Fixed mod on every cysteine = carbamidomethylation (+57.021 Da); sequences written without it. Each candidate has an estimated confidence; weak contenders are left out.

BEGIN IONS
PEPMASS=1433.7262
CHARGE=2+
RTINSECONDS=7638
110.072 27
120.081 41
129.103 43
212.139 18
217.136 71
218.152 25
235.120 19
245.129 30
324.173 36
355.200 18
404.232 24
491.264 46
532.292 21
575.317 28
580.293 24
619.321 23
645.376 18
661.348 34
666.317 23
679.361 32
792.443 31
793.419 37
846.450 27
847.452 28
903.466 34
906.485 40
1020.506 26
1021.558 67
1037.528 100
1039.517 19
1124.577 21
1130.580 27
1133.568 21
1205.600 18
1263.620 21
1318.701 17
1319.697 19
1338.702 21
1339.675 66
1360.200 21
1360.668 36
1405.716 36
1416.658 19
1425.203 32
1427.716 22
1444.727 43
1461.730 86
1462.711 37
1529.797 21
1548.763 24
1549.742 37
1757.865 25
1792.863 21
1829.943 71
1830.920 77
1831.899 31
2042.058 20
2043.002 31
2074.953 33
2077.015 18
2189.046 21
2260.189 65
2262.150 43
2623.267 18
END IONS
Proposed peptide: FPPHTVINMPALSPTMTQGNIQSWAK (99%)
Chemical formula: C129H200N34O36S2; Monoisotopic mass: 2865.4306 Da; Intensity explained: 58%; Bond coverage: 18 of 25; Source protein: Acetyltransferase component of pyruvate dehydrogenase complex (LAT1, Q5AGX8); Residues: 41-66; Observed mass: 2865.438 Da; Order not shown by the fragments: P3-T5, P10-A11, P14-T15, M16-Q18, N20-I21
Peaks accounted for: 218.152: y2; 404.232: y3; 491.264: y4; 619.321: y5; 846.450: y7; 903.466: y8; 1263.620: y11; 1461.730: y13; 1548.763: y14; 1829.943: y17; 1360.200: y25++; 245.129: b2; 580.293: b5; 679.361: b6; 792.443: b7; 906.485: b8; 1037.528: b9; 1205.600: b11; 1318.701: b12; 1405.716: b13; 1124.577: b21++; 1360.668: b25++; 129.103: y1-H2O; 324.173: b3-H2O; 661.348: b6-H2O; 1020.506: b9-NH3; 793.419: b15-H2O++; 217.136: a2; 1425.203: p-NH3++; 235.120: PH internal; 532.292: PPHTV internal; 645.376: PPHTVI internal; 110.072: immonium H; 120.081: immonium F; 847.452: y7 M+1; 1319.697: b12 M+1

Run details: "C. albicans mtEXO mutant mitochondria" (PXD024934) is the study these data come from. The sample was sourced from Candida albicans. Conditions of this sample: material: isolated mitochondria; extract: FASP trypsin digest. Cleavage enzyme: trypsin. Acquired on LTQ Orbitrap Elite with HCD.